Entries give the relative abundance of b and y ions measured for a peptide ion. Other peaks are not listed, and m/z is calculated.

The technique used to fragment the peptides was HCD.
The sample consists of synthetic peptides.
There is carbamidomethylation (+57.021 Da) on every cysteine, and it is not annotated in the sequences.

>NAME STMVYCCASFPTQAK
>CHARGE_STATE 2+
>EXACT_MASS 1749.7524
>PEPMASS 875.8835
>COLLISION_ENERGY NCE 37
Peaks
{147.113, 99} "y1";
{189.087, 163} "b2";
{218.150, 137} "y2";
{320.127, 286} "b3";
{346.208, 102} "y3";
{419.196, 90} "b4";
{447.256, 82} "y4";
{544.309, 999} "y5";
{691.377, 132} "y6";
{778.409, 193} "y7";
{849.446, 109} "y8";
{1332.571, 59} "y11"
END

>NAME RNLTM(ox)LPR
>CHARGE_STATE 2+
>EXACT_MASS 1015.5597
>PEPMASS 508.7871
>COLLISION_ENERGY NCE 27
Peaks
{175.119, 273} "y1";
{271.151, 85} "b2";
{272.172, 273} "y2";
{384.235, 90} "b3";
{485.283, 143} "b4";
{632.318, 275} "b5";
{633.339, 155} "y5";
{745.403, 999} "b6";
{842.455, 183} "b7";
{860.466, 616} "y7"
END

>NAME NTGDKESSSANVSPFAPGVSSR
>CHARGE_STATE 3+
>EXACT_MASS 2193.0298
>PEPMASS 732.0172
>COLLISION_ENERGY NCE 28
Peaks
{175.119, 13} "y1";
{216.098, 84} "b2";
{262.151, 8} "y2";
{273.119, 10} "b3";
{301.666, 65} "y6(2+)";
{337.185, 13} "y7(2+)";
{349.183, 34} "y3";
{388.146, 8} "b4";
{453.694, 8} "b9(2+)";
{459.246, 259} "y9(2+)";
{489.212, 42} "b10(2+)";
{502.762, 74} "y10(2+)";
{505.273, 29} "y5";
{546.234, 176} "b11(2+)";
{595.768, 131} "b12(2+)";
{602.326, 509} "y6";
{639.284, 50} "b13(2+)";
{645.284, 28} "b6";
{673.363, 174} "y7";
{687.810, 20} "b14(2+)";
{819.348, 29} "b8";
{820.431, 123} "y8";
{906.380, 26} "b9";
{917.484, 999} "y9";
{977.417, 128} "b10";
{1004.516, 462} "y10";
{1091.460, 191} "b11";
{1103.584, 37} "y11";
{1190.528, 51} "b12";
{1217.627, 9} "y12";
{1277.560, 80} "b13"
END

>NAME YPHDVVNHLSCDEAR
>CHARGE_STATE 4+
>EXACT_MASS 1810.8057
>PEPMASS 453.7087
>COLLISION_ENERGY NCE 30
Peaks
{175.119, 337} "y1";
{199.595, 24} "b3(2+)";
{246.156, 999} "y2";
{257.108, 132} "b4(2+)";
{261.123, 26} "b2";
{306.642, 29} "b5(2+)";
{325.632, 29} "y5(2+)";
{375.199, 586} "y3";
{388.193, 28} "b10(3+)";
{398.182, 88} "b3";
{472.217, 110} "y12(3+)";
{481.728, 182} "b8(2+)";
{490.226, 380} "y4";
{494.219, 132} "y8(2+)";
{513.209, 183} "b4";
{517.904, 299} "y13(3+)";
{538.270, 82} "b9(2+)";
{550.255, 232} "y14(3+)";
{551.241, 170} "y9(2+)";
{581.786, 190} "b10(2+)";
{600.775, 70} "y10(2+)";
{612.278, 130} "b5";
{650.256, 155} "y5";
{707.823, 200} "y12(2+)";
{737.288, 849} "y6";
{776.352, 87} "y13(2+)";
{825.389, 129} "b7";
{850.372, 279} "y7";
{962.448, 29} "b8";
{987.431, 30} "y8"
END

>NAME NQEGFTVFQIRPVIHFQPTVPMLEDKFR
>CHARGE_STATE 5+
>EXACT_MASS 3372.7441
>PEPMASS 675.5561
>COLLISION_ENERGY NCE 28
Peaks
{175.119, 141} "y1";
{225.645, 76} "y3(2+)";
{243.109, 778} "b2";
{283.158, 74} "y4(2+)";
{322.187, 64} "y2";
{347.680, 59} "y5(2+)";
{372.151, 213} "b3";
{404.222, 129} "y6(2+)";
{444.904, 46} "y11(3+)";
{450.282, 183} "y3";
{469.742, 43} "y7(2+)";
{518.268, 999} "y8(2+)";
{565.309, 416} "y4";
{567.802, 78} "y9(2+)";
{618.326, 44} "y10(2+)";
{666.853, 459} "y11(2+)";
{681.358, 93} "b17(3+)";
{685.368, 47} "y17(3+)";
{694.352, 518} "y5";
{737.402, 392} "y18(3+)";
{747.392, 122} "b19(3+)";
{780.415, 68} "b20(3+)";
{804.416, 96} "y13(2+)";
{807.436, 516} "y6";
{817.782, 50} "y20(3+)";
{866.805, 307} "y21(3+)";
{899.828, 62} "y22(3+)";
{933.511, 159} "y23(3+)";
{938.476, 171} "y7";
{982.533, 71} "y24(3+)";
{1001.541, 83} "y25(3+)";
{1035.529, 637} "y8";
{1332.698, 197} "y11";
{1460.757, 42} "y12"
END

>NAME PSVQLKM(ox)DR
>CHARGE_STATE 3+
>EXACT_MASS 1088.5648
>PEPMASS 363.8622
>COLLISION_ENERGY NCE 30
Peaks
{175.119, 341} "y1";
{185.092, 152} "b2";
{284.160, 53} "b3";
{290.146, 49} "y2";
{403.713, 211} "y6(2+)";
{412.219, 292} "b4";
{437.181, 255} "y3";
{453.247, 290} "y7(2+)";
{496.763, 999} "y8(2+)";
{525.303, 48} "b5";
{565.276, 287} "y4";
{678.360, 332} "y5";
{806.419, 186} "y6"
END